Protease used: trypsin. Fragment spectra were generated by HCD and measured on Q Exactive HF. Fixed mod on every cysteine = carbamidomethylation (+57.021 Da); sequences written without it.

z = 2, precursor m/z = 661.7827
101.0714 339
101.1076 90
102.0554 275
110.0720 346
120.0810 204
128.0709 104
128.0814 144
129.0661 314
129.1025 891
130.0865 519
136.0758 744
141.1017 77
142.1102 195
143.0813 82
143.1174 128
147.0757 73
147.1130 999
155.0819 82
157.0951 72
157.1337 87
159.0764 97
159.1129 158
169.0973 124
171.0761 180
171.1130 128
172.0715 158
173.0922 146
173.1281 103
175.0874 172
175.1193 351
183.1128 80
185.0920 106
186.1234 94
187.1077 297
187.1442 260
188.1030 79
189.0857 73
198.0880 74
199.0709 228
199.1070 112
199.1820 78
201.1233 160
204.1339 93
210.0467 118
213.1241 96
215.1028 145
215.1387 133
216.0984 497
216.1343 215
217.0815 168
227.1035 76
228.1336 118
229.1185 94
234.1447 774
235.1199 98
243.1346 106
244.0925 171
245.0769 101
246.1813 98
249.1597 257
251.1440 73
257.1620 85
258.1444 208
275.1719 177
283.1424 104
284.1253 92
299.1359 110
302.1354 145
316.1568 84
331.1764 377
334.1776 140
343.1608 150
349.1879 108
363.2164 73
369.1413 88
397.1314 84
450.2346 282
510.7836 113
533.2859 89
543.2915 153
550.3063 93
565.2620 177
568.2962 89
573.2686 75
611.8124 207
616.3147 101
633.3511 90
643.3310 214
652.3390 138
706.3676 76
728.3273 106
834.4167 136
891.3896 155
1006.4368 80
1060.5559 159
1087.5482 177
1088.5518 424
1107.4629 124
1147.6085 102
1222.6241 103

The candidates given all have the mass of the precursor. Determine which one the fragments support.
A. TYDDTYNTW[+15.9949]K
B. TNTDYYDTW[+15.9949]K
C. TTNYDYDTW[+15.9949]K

Chosen: B (TNTDYYDTW[+15.9949]K). How many b and y ions does each candidate match? 3 for A, 8 for B and 5 for C.

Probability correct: 0.90
Identified fragments:
- imm. K, 101.1076
- y1-18, 129.1025
- y1-17, 130.0865
- imm. Y, 136.0758
- y1, 147.1130
- a2, 188.1030
- b2-18, 198.0880
- b2-17, 199.0709
- b2, 216.0984
- b3-18, 299.1359
- y2-18, 331.1764
- y2, 349.1879
- y3, 450.2346
- y4, 565.2620
- y5, 728.3273
- y6, 891.3896
- y8, 1107.4629